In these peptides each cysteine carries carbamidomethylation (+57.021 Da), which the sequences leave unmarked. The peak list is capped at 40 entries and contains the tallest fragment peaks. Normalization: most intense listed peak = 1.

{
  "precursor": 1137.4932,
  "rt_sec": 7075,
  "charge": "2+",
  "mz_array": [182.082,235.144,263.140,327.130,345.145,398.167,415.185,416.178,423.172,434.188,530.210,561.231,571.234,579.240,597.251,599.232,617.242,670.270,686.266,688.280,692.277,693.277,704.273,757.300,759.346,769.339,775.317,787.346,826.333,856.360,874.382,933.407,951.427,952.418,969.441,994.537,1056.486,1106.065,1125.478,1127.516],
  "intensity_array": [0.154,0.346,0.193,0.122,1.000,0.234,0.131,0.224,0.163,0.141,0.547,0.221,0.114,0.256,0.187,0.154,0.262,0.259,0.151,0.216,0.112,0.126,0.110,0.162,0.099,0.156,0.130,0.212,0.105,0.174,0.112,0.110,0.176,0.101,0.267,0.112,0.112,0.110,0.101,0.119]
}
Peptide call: SSSTAYMQLSSPTSEDSAVYY
Reliability: 0.90
Alternatives: -
Calculated monoisotopic mass: 2272.9682 Da
Cleavages seen: 7 of 20
Peak labels: 182.082 is y1; 345.145 is y2; 434.188 is b5; 597.251 is b6; 856.360 is b8; 969.441 is b9; 1056.486 is b10; 416.178 is b5-H2O; 579.240 is b6-H2O; 951.427 is b9-H2O; 952.418 is b9-NH3; 1125.478 is b11-H2O; 415.185 is internal PTSE; 423.172 is internal YMQ; 530.210 is internal PTSED; 617.242 is internal PTSEDS

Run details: Digest: trypsin. For these measurements the instrument was Q Exactive HF and fragmentation was done by HCD.